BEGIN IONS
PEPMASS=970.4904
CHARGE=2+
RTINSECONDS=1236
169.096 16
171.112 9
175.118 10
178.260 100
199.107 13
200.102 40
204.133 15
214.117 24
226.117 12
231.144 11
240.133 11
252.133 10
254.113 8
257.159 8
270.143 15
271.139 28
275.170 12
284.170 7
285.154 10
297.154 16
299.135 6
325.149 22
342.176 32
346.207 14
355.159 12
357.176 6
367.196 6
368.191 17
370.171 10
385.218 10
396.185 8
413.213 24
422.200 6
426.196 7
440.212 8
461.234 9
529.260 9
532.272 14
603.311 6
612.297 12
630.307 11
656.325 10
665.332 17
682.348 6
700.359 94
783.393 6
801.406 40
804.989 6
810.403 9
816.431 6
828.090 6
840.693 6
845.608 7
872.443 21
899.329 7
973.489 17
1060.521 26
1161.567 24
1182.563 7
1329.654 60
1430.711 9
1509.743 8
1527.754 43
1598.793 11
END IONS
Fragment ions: 700.359: y8, 1329.654: y15, 1527.754: y17, 801.406: y9, 200.102: internal AQ, 342.176: b4, 271.139: internal AAQ, 1060.521: y12, 214.117: b3, 1161.567: y13, 413.213: b5, 325.149: b4-NH3, 872.443: y10, 665.332: y15++, 368.191: internal AQAP, 973.489: y11, 169.096: internal AP, 297.154: internal QAP, 270.143: internal APT, 204.133: y2, 532.272: y6, 346.207: y4, 199.107: internal PT, 355.159: internal PAAD, 275.170: y3, 240.133: internal PAA, 1598.793: y18, 252.133: internal APT-H2O, 656.325: y15-H2O++, 385.218: a5, 171.112: internal PT-CO, 461.234: y5, 529.260: internal PATSTA, 1430.711: y16, 1509.743: y17-H2O, 396.185: b5-NH3, 257.159: y3-H2O, 426.196: internal PAADA, 603.311: y7, 783.393: y9-H2O, 682.348: y8-H2O, 367.196: internal APTP, 357.176: internal PATS
Ranked matches:
#1 AAAQAPTPATSTATPAADAAGK - very high
Intensity explained: 75%; Cleavages seen: 17 of 21; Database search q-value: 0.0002; Precursor neutral mass: 1938.966 Da

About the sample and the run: Enzyme: trypsin. How were the spectra acquired? On Orbitrap Fusion Lumos, using HCD.